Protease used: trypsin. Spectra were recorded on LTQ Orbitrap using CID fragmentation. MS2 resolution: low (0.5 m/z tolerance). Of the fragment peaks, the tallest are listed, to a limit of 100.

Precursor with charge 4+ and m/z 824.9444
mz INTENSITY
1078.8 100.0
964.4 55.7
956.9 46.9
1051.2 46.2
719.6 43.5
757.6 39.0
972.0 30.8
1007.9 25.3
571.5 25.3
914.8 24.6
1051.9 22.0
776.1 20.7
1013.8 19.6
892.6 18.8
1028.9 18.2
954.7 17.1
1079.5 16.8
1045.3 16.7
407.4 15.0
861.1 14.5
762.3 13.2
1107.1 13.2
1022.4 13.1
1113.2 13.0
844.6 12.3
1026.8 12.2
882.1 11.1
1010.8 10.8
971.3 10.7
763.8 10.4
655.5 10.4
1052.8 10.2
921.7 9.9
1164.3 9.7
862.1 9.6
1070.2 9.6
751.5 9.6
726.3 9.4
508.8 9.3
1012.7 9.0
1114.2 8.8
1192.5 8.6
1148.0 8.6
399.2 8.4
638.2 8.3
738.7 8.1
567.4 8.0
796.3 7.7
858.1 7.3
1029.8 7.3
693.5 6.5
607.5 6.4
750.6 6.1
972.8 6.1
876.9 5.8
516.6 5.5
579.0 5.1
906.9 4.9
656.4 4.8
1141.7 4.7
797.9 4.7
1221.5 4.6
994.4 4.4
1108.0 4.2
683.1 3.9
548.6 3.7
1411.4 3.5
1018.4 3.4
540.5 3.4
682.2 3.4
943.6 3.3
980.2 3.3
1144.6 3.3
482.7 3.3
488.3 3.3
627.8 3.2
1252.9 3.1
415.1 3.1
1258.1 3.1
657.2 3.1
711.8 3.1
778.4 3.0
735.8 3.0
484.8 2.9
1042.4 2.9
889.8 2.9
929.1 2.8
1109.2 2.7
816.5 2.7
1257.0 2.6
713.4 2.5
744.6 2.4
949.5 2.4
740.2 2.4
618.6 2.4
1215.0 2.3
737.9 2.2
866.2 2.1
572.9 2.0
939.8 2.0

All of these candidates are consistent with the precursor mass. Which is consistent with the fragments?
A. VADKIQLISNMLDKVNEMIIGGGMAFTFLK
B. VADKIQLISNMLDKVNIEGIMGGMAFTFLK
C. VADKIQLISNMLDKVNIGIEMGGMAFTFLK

Result: A, VADKIQLISNMLDKVNEMIIGGGMAFTFLK. The b and y ions that match come to 28 for A, 18 for B and 17 for C.

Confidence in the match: 99%
Fragment matches: {"407.4": "y3", "914.8": "y8", "972.0": "y9", "1028.9": "y10", "1141.7": "y11", "956.9": "b17^2+", "1022.4": "b18^2+", "1078.8": "b19^2+", "719.6": "b19^3+", "757.6": "b20^3+", "1192.5": "b22^2+", "964.4": "b27^3+", "1051.2": "b29^3+", "954.7": "y9-NH3", "1010.8": "y10-H2O", "655.5": "y5 or b6", "1029.8": "y10 iso1"}